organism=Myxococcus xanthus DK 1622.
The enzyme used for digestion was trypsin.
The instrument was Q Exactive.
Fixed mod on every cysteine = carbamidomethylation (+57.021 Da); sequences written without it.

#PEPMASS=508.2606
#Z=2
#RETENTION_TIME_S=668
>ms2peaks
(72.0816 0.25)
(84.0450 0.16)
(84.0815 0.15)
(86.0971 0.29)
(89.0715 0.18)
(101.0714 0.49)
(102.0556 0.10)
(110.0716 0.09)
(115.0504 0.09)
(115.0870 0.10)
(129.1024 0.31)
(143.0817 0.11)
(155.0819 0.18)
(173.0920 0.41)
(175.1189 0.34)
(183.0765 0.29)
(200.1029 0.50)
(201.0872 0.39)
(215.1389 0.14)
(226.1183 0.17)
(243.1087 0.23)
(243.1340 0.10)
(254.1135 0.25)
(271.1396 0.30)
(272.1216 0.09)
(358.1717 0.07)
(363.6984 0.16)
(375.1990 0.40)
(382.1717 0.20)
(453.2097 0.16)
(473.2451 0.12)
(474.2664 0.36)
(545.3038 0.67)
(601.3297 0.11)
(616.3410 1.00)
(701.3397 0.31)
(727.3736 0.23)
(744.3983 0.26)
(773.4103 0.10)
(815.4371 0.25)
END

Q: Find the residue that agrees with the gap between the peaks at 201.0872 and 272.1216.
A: It works out to 71.0344, which fits alanine (A) (residue mass 71.0371).

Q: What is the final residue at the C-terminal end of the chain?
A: It is arginine (R).

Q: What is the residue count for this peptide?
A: Its length is 10 residues.

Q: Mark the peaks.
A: 175.12 [y1], 375.20 [y3], 474.27 [y4], 545.30 [y5], 616.34 [y6], 744.40 [y7], 815.44 [y8], 201.09 [b2], 272.12 [b3], 358.17 [y3-NH3], 727.37 [y7-NH3], 363.70 [y7-H2O 2+], 183.08 [b2-H2O], 254.11 [b3-H2O], 382.17 [b4-H2O], 453.21 [b5-H2O], 102.06 [a1], 173.09 [a2], 115.09 [int. AA-CO], 143.08 [int. AA], 200.10 [int. AQ], 271.14 [int. AAQ], 72.08 [imm. V], 84.05 [imm. E-H2O], 101.07 [imm. Q]

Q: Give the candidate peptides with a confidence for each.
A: EAAQAAVAER [99%]

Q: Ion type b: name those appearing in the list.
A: b2 and b3.

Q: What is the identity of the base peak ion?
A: The peak at m/z 616.3410 is assigned to y6, which represents the last 6 residues (AAVAER), charge 1+.

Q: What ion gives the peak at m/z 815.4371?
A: m/z 815.4371 = y8; the last 8 residues (AQAAVAER), charge 1+.